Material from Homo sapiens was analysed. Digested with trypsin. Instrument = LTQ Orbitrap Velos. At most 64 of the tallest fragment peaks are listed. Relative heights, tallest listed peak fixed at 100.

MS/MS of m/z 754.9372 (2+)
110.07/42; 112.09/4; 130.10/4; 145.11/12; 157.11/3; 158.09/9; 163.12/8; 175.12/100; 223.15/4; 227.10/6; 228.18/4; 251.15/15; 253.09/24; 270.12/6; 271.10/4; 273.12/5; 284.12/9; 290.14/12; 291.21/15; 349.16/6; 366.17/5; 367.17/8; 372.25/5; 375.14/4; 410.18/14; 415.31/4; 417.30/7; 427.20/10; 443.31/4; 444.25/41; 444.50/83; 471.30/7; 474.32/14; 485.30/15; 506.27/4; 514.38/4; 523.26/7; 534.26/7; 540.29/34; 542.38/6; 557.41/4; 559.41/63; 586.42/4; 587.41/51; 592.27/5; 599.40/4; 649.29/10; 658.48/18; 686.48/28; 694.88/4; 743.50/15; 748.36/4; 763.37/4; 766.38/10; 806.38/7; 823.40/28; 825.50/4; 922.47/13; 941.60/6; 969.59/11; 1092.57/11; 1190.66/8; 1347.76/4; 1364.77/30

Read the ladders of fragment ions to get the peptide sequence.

At charge 2+, a precursor m/z of 754.9372 gives a neutral mass of 1507.860 Da.

Series: y; read from: C-terminus; start: water plus a proton (19.018):
y1 175.12: +156.10 = R
y2 290.14: +115.02 = D
y3 427.20: +137.06 = H
y4 540.29: +113.09 = L/I
y6 766.38: +226.09 = maybe E + P; order not shown
y7 823.40: +57.02 = G
y8 922.47: +99.07 = V
y10 1092.57: +170.10 = maybe A + V, or G + L/I; order not shown
Step from the last y ion to MH+: 416.30 = K(+144.10) with the terminal +144.10

Start at 1.007 (a proton) and follow the b series from the N-terminus:
b1 417.30: +416.29 = K(+144.10) with the terminal +144.10
b2 474.32: +57.02 = G
b3 587.41: +113.09 = L/I
b4 686.48: +99.07 = V
b5 743.50: +57.02 = G
b7 969.59: +226.09 = maybe E + P; order not shown

So far the sequence reads [iTRAQ4plex]-K[iTRAQ4plex]GLVG<gap 226.09>LHDR, with masses in place of the unread parts. L = Leu or Ile.

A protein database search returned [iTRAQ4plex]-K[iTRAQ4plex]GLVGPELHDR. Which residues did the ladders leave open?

The gap of 226.09 is PE, calculated 226.095.
The whole peptide comes to 1507.871 Da, against 1507.860 measured.

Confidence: very strong, 99%
Peak identities:
mz,ion
110.07,immonium H
112.09,immonium R-NH3
145.11,cleaved tag
157.11,y1-H2O
158.09,y1-NH3
175.12,y1
223.15,int. LH-CO
227.10,int. PE
251.15,int. LH
253.09,int. HD
273.12,y2-NH3
284.12,int. GPE
290.14,y2
366.17,int. LHD
372.25,b5^2
410.18,y3-NH3
417.30,b1
427.20,y3
474.32,b2
485.30,b7^2
523.26,y4-NH3
540.29,y4
559.41,a3
587.41,b3
592.27,int. PELHD
658.48,a4
686.48,b4
743.50,b5
766.38,y6
806.38,y7-NH3
823.40,y7
922.47,y8
941.60,a7
969.59,b7
1092.57,y10